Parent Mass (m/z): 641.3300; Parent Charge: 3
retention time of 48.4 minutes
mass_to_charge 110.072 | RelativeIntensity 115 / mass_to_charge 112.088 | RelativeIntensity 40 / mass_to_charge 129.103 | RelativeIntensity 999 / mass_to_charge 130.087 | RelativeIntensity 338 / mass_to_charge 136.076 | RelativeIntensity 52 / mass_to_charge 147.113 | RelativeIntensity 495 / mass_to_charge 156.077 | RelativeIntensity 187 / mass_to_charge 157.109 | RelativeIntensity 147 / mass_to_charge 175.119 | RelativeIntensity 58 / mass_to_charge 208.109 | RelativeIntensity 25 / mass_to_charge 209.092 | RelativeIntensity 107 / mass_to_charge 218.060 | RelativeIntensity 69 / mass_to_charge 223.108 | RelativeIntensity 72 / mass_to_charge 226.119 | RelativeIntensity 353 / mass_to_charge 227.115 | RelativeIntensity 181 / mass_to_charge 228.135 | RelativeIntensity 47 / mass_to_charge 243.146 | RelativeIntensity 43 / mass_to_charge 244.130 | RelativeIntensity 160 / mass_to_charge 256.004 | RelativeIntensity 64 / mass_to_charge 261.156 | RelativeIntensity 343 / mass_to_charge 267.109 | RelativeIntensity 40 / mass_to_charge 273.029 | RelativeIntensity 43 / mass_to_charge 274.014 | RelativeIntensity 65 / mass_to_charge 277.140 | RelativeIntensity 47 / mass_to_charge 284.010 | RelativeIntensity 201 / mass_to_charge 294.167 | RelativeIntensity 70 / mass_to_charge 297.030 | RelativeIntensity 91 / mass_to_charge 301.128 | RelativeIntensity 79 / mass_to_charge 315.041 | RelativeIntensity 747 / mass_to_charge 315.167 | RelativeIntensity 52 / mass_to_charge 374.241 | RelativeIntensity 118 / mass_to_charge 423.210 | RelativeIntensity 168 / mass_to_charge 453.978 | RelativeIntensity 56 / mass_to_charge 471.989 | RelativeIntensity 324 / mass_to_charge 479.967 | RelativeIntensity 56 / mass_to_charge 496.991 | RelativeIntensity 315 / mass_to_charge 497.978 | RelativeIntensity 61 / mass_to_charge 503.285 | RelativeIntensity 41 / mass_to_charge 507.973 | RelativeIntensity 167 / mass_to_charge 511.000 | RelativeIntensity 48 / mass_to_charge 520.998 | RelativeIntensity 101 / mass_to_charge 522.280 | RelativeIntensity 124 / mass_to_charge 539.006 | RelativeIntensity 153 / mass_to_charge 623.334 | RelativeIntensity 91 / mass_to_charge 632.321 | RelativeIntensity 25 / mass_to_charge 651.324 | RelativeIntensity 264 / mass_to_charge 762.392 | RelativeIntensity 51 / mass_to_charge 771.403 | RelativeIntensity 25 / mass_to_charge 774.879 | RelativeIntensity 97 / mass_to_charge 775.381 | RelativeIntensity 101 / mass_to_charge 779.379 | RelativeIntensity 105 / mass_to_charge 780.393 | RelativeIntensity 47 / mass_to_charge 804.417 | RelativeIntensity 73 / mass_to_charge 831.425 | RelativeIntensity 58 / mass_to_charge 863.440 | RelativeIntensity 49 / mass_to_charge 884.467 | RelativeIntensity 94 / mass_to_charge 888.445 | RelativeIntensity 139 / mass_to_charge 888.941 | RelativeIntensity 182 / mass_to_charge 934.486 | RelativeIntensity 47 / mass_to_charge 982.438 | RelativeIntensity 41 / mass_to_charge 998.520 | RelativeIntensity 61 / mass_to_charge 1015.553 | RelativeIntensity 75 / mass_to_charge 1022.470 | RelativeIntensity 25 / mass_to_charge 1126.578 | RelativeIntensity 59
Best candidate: RHEVEQQNIREELNK
Estimated probability: 90%
Chemical formula: C79H132N28O28
Calculated mass: 1920.9766 Da
Precursor mass error: -4.4 ppm
Explained intensity: 49%
Species: Homo sapiens
Order not shown by the fragments: R1-H2, N8-R10
Annotated peaks: y(1) at 147.113; y(2) at 261.156; y(3) at 374.241; y(4) at 503.285; y(5) at 632.321; y(8) at 1015.553; b(2) at 294.167; b(3) at 423.210; b(4) at 522.280; b(5) at 651.324; b(6) at 779.379; b(12) 2+ at 774.879; b(13) 2+ at 831.425; b(14) 2+ at 888.445; y(1)-H2O at 129.103; y(1)-NH3 at 130.087; y(2)-H2O at 243.146; y(2)-NH3 at 244.130; y(6)-NH3 at 771.403; y(8)-NH3 at 998.520; y(9)-NH3 at 1126.578; b(2)-NH3 at 277.140; immonium H at 110.072; immonium R-NH3 at 112.088; b(12) 2+ iso1 at 775.381; b(14) 2+ iso1 at 888.941

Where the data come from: Origin (species): Homo sapiens. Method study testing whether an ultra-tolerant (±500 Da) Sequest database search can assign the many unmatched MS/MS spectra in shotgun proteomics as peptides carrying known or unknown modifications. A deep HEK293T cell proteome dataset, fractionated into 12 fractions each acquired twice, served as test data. Recorded for this sample: strain: HEK293T; material: cells; method: Q Exactive, data-dependent MS/MS. Enzyme: trypsin. Fragmentation was done with HCD.